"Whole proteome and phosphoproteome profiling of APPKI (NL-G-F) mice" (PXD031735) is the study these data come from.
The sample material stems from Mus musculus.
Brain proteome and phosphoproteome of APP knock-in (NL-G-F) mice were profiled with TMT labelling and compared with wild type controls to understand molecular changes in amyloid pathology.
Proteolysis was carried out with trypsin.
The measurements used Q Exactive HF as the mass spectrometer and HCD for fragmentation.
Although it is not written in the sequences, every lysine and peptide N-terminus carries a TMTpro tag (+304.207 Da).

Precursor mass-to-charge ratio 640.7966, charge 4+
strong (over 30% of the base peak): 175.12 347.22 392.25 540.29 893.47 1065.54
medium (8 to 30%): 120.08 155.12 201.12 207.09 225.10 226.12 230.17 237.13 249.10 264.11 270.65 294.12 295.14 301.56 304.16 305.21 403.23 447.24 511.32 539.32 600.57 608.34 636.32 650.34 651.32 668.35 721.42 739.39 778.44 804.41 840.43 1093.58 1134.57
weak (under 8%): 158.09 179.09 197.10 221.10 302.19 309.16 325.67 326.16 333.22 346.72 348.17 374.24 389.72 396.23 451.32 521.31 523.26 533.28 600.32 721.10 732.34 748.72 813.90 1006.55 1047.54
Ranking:
- SFS[Phospho]LGDLSHS[Phospho]PQTAQHVER: confident
PTMs: phosphorylation on S3 and phosphorylation on S10
Chemical formula: C97[13C]7H165N29[15N]2O40P2
Calculated mass: 2559.1481 Da
Precursor mass error: +3.6 ppm
Bonds covered: 10 of 18
Fragment assignments: 175.12 y1; 540.29 y4; 392.25 b1; 893.47 b6-H3PO4; 1065.54 y9; 840.43 y7; 608.34 b3-H3PO4; 403.23 y3; 739.39 y6; 668.35 y5; 207.09 internal SH-H2O; 120.08 imm F; 270.65 y4++; 650.34 y5-H2O; 225.10 internal SH; 539.32 b2; 636.32 y11-H3PO4++; 304.16 y2; 305.21 whole tag; 651.32 y5-NH3; 721.42 b4-H3PO4; 201.12 internal LS; 1093.58 b8-H3PO4; 226.12 internal PQ; 511.32 a2; 1134.57 y10-H3PO4; 778.44 b5-H3PO4; 237.13 internal HV; 325.67 y5-H2O++; 521.31 b2-H2O; 1047.54 y9-H2O; 523.26 y4-NH3; 326.16 y5-NH3++; 533.28 y9++; 197.10 internal SH-CO; 158.09 y1-NH3; 1006.55 b7-H3PO4